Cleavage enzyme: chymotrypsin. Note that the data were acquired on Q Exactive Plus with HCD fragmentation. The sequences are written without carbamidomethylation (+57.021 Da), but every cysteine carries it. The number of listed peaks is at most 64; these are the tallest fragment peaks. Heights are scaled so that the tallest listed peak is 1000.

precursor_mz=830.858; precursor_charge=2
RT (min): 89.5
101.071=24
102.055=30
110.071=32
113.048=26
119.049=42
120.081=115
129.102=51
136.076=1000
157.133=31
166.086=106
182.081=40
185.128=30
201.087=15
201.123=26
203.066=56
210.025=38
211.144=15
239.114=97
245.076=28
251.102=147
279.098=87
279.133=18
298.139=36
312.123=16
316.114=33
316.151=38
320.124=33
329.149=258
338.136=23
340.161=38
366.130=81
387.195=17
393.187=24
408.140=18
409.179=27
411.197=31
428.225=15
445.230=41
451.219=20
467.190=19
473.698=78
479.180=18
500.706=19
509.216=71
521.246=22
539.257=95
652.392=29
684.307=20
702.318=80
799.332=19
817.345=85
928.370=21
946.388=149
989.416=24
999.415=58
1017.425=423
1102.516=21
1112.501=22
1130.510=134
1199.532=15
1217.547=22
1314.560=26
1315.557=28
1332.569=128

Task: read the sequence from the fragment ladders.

The precursor sits at m/z 830.858 with charge 2+, so the neutral mass is 1659.701 Da.

b ladder (N-terminus first), start = proton (1.007):
b2 239.114: +238.107 = a gap that fits H + T (order open)
b3 340.161: +101.047 = T
b4 411.197: +71.036 = A
b5 539.257: +128.060 = Q
b6 702.318: +163.061 = Y
b7 817.345: +115.027 = D
b8 946.388: +129.043 = E
b9 1017.425: +71.037 = A
b10 1130.510: +113.085 = L/I
b11 1217.547: +87.037 = S
b12 1332.569: +115.022 = D
From the last b ion up to MH+ less water: 310.13 = a gap that fits F + Y (order open)

Sequence with mass gaps: [238.107]TAQYDEALSD[310.13]. Any L could be I.

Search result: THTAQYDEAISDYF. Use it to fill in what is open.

TH accounts for the 238.107 gap (calc. 238.107).
YF accounts for the 310.13 gap (calc. 310.132).
The whole peptide comes to 1659.705 Da, against 1659.701 measured.

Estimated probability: 99%
Fragment annotation:
| m/z | ion |
|---|---|
| 166.086 | y(1) |
| 329.149 | y(2) |
| 239.114 | b(2) |
| 340.161 | b(3) |
| 411.197 | b(4) |
| 539.257 | b(5) |
| 702.318 | b(6) |
| 817.345 | b(7) |
| 409.179 | b(7)^2+ |
| 946.388 | b(8) |
| 473.698 | b(8)^2+ |
| 1017.425 | b(9) |
| 509.216 | b(9)^2+ |
| 1130.510 | b(10) |
| 1217.547 | b(11) |
| 1332.569 | b(12) |
| 393.187 | b(4)-H2O |
| 521.246 | b(5)-H2O |
| 684.307 | b(6)-H2O |
| 799.332 | b(7)-H2O |
| 928.370 | b(8)-H2O |
| 999.415 | b(9)-H2O |
| 500.706 | b(9)-NH3^2+ |
| 1112.501 | b(10)-H2O |
| 1199.532 | b(11)-H2O |
| 1314.560 | b(12)-H2O |
| 1102.516 | a(10) |
| 157.133 | int(AI-CO) |
| 185.128 | int(AI) |
| 201.087 | int(EA) |
| 201.123 | int(IS) |
| 203.066 | int(SD) |
| 245.076 | int(DE) |
| 251.102 | int(YD-CO) |
| 279.098 | int(YD) |
| 298.139 | int(ISD-H2O) |
| 316.114 | int(DEA) |
| 316.151 | int(ISD) |
| 366.130 | int(SDY) |
| 408.140 | int(YDE) |
| 479.180 | int(YDEA) |
| 101.071 | Q immonium |
| 102.055 | E immonium |
| 110.071 | H immonium |
| 120.081 | F immonium |
| 136.076 | Y immonium |
| 1315.557 | b(12)-H2O iso1 |